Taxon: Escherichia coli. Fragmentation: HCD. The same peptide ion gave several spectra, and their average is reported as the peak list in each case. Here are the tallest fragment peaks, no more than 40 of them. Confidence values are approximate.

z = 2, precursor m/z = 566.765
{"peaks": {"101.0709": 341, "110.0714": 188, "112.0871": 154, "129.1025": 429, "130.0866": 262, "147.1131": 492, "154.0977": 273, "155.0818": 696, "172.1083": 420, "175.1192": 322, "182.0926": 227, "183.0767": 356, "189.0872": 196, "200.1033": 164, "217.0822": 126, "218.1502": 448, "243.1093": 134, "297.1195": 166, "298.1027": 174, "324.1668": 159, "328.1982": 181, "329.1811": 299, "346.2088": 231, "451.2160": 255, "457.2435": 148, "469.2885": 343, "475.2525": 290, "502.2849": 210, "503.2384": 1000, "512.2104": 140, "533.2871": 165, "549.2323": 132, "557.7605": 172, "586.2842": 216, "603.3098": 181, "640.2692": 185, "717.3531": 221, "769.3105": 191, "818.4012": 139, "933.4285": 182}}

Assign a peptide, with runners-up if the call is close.
QADTNQEQAK
Assignment confidence: 99%
Alternatives: n/a

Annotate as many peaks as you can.
101.0709: a1
129.1025: y1-H2O
130.0866: y1-NH3
147.1131: y1
172.1083: a2
182.0926: b2-H2O
183.0767: b2-NH3
189.0872: int. DT-CO
200.1033: b2
217.0822: int. DT
218.1502: y2
243.1093: int. NQ
297.1195: b3-H2O
298.1027: b3-NH3
328.1982: y3-H2O
329.1811: y3-NH3
346.2088: y3
457.2435: y4-H2O
475.2525: y4
512.2104: b5-H2O
557.7605: prec-H2O++
586.2842: y5-NH3
603.3098: y5
640.2692: b6-H2O
717.3531: y6
769.3105: b7-H2O
818.4012: y7
933.4285: y8

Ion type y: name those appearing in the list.
y1, y2, y3, y4, y5, y6, y7 and y8.

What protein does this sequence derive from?
Sec-independent protein translocase protein TatA (tatA, P69428), residues 68 to 77.

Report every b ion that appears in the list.
b2.